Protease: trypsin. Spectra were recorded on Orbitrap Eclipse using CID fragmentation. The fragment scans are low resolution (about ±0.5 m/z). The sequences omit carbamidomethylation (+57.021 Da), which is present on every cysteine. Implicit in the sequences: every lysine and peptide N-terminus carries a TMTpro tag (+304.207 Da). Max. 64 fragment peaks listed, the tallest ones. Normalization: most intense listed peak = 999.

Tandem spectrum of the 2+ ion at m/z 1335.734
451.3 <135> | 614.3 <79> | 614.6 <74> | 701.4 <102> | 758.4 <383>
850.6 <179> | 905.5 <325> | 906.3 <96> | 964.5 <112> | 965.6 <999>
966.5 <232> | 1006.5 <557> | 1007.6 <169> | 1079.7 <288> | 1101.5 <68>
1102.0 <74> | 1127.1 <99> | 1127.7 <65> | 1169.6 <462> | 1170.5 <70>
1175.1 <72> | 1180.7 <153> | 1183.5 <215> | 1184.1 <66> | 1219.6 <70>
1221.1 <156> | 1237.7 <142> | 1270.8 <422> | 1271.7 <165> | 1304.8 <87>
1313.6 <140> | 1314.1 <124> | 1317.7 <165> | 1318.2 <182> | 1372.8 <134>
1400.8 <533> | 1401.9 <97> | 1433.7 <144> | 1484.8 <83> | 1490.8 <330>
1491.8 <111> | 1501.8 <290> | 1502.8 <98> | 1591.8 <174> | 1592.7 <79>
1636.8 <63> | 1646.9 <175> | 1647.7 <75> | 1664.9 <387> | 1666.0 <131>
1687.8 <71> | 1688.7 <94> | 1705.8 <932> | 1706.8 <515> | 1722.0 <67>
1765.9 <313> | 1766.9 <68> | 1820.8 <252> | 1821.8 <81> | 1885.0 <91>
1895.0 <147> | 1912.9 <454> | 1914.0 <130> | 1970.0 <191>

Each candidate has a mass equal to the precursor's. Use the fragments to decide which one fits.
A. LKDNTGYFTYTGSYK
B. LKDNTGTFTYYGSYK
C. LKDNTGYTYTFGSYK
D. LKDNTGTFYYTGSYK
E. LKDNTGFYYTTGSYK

The answer is C.

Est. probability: 99%
Labelled peaks: 965.6 [b3+] | 1705.8 [y12+] | 1006.5 [y6+] | 1400.8 [b7+] | 1706.8 [y12+ iso1] | 1169.6 [y7+] | 1912.9 [b11+] | 1270.8 [y8+] | 1664.9 [b9+] | 758.4 [y4+] | 1490.8 [y10+] | 905.5 [y5+] | 1765.9 [b10+] | 1501.8 [b8+] | 1079.7 [b4+] | 1820.8 [y13+] | 966.5 [b3+ iso1] | 1970.0 [b12+] | 850.6 [b2+] | 1646.9 [b9-H2O+] | 1591.8 [y11+] | 1007.6 [y6+ iso1] | 1271.7 [y8+ iso1] | 1180.7 [b5+] | 1895.0 [b11-H2O+] | 1433.7 [y9+] | 1237.7 [b6+] | 451.3 [y1+] | 1666.0 [b9+ iso1] | 1914.0 [b11+ iso1] | 1491.8 [y10+ iso1] | 701.4 [y3+] | 1127.1 [y14++] | 1502.8 [b8+ iso1] | 1401.9 [b7+ iso1] | 906.3 [y5+ iso1] | 1688.7 [y12-NH3+] | 1484.8 [b8-NH3+] | 1821.8 [y13+ iso1] | 1592.7 [y11+ iso1] | 614.3 [y2+] | 1647.7 [b9-H2O+ iso1] | 1687.8 [y12-H2O+] | 1170.5 [y7+ iso1] | 1219.6 [b6-H2O+] | 1766.9 [b10+ iso1] | 1101.5 [b14-H2O++] | 1636.8 [a9+]